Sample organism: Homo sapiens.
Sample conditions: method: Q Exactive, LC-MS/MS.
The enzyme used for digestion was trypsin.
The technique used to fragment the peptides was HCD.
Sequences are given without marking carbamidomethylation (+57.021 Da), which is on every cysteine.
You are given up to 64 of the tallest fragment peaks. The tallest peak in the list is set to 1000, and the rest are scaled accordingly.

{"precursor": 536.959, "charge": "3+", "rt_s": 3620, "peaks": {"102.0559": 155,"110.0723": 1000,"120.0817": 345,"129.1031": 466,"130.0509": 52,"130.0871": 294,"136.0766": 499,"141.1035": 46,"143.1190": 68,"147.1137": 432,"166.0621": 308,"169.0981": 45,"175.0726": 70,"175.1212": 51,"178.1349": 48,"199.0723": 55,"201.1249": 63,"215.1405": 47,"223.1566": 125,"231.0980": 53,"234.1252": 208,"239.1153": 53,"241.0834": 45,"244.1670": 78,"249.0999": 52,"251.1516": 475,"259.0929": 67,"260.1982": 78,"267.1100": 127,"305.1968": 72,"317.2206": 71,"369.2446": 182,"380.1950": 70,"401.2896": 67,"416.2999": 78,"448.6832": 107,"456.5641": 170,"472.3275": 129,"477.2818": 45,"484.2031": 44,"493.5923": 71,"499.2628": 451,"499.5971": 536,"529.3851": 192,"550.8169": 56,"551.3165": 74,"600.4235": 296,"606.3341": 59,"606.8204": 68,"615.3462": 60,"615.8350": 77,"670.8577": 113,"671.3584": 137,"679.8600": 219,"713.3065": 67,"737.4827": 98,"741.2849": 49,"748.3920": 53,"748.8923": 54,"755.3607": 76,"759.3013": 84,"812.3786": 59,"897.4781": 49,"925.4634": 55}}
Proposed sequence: IHEEFSEHALLRK
Confidence: 99%
Elemental formula: C72H113N21O21
Matched intensity: 68%
Backbone bonds with an ion: 10 of 12
Organism: Homo sapiens
Annotated peaks: 102.0559 = imm(E); 110.0723 = imm(H); 120.0817 = imm(F); 129.1031 = y1-H2O; 130.0871 = y1-NH3; 147.1137 = y1; 223.1566 = a2; 231.0980 = int. EE-CO; 239.1153 = int. HE-CO; 241.0834 = int. EE-H2O; 249.0999 = int. HE-H2O; 251.1516 = b2; 259.0929 = int. EE; 267.1100 = int. HE; 369.2446 = y6 2+; 380.1950 = b3; 416.2999 = y3; 477.2818 = y8 2+; 499.2628 = y12 3+; 499.5971 = y12 3+ 13C; 529.3851 = y4; 550.8169 = y9 2+; 551.3165 = y9 2+ 13C; 600.4235 = y5; 606.3341 = y10-H2O 2+; 606.8204 = y10-NH3 2+; 670.8577 = y11-H2O 2+; 671.3584 = y11-H2O 2+ 13C; 679.8600 = y11 2+; 737.4827 = y6; 748.3920 = y12 2+; 748.8923 = y12 2+ 13C